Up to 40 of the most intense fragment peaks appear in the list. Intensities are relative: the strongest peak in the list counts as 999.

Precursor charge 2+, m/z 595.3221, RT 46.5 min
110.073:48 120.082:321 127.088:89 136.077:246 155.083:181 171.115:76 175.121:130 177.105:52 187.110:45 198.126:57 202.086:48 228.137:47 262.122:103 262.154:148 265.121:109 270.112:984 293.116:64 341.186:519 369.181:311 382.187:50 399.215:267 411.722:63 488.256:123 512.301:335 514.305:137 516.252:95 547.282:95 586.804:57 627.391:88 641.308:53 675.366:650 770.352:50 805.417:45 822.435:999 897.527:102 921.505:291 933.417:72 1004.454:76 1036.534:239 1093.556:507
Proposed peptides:
1. YENGVIPELR (confidence 90%)
Precursor mass error: +13.2 ppm; Cleavages seen: 4 of 9; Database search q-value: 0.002; Observed mass: 1188.630 Da
Fragment annotation: 136.077: immonium Y | 514.305: y4 | 175.121: y1 | 265.121: a2 | 897.527: y8 | 627.391: y5 | 293.116: b2 | 586.804: precursor-NH3^2
Apparently also in the isolation window: IGGFVTGFAYENENHK (3+, m/z 594.96): 171.115: b2 | 228.137: b3 | 641.308: y5 | 770.352: y6 | 933.417: y7 | 1004.454: y8

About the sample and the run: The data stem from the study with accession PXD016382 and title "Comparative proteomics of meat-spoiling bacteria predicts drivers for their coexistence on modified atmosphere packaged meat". Sample details: material: bacterial cells; medium: meat simulation medium; time: exponential growth phase. Peptides were generated by digestion with trypsin. Tandem mass spectra were obtained on Q Exactive HF-X by means of HCD fragmentation.